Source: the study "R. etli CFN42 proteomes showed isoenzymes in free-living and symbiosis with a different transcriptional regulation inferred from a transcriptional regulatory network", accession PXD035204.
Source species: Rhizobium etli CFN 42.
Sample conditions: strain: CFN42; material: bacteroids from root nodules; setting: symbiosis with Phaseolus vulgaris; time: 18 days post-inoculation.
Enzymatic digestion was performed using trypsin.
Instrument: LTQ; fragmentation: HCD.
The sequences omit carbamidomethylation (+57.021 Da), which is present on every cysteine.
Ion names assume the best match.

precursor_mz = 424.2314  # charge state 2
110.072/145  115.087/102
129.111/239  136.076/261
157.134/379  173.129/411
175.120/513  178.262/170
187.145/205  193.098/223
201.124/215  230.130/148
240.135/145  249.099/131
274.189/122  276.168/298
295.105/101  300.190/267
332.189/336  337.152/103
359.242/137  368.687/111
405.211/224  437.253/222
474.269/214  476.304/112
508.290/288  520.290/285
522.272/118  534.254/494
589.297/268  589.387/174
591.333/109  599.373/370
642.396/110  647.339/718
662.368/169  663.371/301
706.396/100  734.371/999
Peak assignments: y1 +R (175.120) | y2 +T (276.168) | y3 +E (405.211) | y4 +E (534.254) | y5 +L (647.339) | y6 +S (734.371) | b2 +LS (201.124) | a2 (173.129)
Candidate sequences: {"LSLEETR": "99%"}
Calculated monoisotopic mass: 846.4447 Da
Precursor error: +4.2 ppm
Intensity explained: 39%
Taxon: Rhizobium etli
Measured neutral mass: 846.448 Da
Residues the ladder does not order: none